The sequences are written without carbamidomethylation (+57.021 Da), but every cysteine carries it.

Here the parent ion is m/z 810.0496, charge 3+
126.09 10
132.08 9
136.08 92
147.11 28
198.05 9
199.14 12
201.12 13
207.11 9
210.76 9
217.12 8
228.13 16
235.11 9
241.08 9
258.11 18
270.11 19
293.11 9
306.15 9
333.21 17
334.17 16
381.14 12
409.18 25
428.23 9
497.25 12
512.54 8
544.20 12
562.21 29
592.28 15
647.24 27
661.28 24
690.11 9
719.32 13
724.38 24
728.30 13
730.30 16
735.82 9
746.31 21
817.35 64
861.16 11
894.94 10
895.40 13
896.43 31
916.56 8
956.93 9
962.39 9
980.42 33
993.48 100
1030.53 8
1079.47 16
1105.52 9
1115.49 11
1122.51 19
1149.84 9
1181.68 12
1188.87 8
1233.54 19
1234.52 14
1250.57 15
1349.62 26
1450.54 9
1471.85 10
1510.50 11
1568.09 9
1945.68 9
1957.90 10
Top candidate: (+42.01)-KDGSCGVAYVVQEPGDYEVSVK
Probability correct: 99%
Other candidates: -
Modified residues: acetylation on the N-terminus
Calculated monoisotopic mass: 2427.1264 Da
Precursor error: +0.2 ppm
Matched intensity: 63%
Species: Homo sapiens
Precursor neutral mass: 2427.127 Da
Residues the ladder does not order: K1-G6, Q12-E13, G15-D16, Y17-V19, S20-V21
Fragment matches:
mz,ion
147.11,y1
333.21,y3
724.38,y6
896.43,y8
993.48,y9
497.25,y9^2
1250.57,y11
647.24,b6
746.31,b7
817.35,b8
409.18,b8^2
980.42,b9
1079.47,b10
1105.52,y10-NH3
728.30,b7-H2O
962.39,b9-H2O
199.14,internal VV
207.11,internal AY-CO
228.13,internal VQ
235.11,internal AY
258.11,internal QE
270.11,internal PGD
293.11,internal YE
334.17,internal VAY
562.21,internal PGDYE
661.28,internal PGDYEV
136.08,immonium Y

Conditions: The material is from Homo sapiens. Experimental condition: clinical group: histologically normal; time: adult; material: prostate; extract: basic reversed-phase peptide fractionation; method: basic reversed-phase fractionation, LTQ Orbitrap Elite; fraction: 24. Digestion enzyme: trypsin. For these spectra the fragmentation method was HCD.